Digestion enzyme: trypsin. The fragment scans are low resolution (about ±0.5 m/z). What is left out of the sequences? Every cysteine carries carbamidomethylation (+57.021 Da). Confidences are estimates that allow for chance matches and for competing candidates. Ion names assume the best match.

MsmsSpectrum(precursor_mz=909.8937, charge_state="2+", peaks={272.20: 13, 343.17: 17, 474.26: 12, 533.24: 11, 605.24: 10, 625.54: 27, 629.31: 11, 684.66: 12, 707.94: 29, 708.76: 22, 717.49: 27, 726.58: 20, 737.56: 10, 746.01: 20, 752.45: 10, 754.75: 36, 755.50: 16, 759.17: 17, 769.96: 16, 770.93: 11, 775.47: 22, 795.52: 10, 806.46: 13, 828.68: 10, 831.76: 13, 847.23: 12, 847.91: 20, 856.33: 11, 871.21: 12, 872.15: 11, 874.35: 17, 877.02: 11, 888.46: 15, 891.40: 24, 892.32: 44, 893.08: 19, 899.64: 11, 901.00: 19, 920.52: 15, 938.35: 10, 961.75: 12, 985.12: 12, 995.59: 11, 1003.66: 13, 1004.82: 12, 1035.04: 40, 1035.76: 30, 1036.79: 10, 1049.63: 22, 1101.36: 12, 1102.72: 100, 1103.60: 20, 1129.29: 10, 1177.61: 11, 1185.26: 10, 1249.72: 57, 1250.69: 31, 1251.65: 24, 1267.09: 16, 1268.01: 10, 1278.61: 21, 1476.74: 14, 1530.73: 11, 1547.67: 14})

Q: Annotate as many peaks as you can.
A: y2 +PR 272.20 | y3 +A 343.17 | y4 +M 474.26 | y5 +M 605.24 | y7 +SN 806.46 | y8 +N 920.52 | y9 +E 1049.63 | y10 +Q 1177.61 | y11 +T 1278.61 | y13(2+) +TE 754.75 | y14(2+) +F 828.68 | b12 1476.74 | b13 +A 1547.67 | b6-18 752.45 | b8-18 995.59 | b13-17 1530.73 | parent-18(2+) 901.00

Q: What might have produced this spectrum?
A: YFTETQENSNMMAPR
Est. probability: 99%
Close rivals: none in contention

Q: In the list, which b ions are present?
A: b12 and b13.

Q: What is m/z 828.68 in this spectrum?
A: It is y14(2+) at m/z 828.68: the last 14 residues (FTETQENSNMMAPR), charge 2+.

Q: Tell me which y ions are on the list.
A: y2, y3, y4, y5, y7, y8, y9, y10, y11, y13 and y14.

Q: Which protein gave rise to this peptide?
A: Serine/threonine-protein phosphatase (CHLRE_06g308350v5, A8IMP0), residues 286 to 300.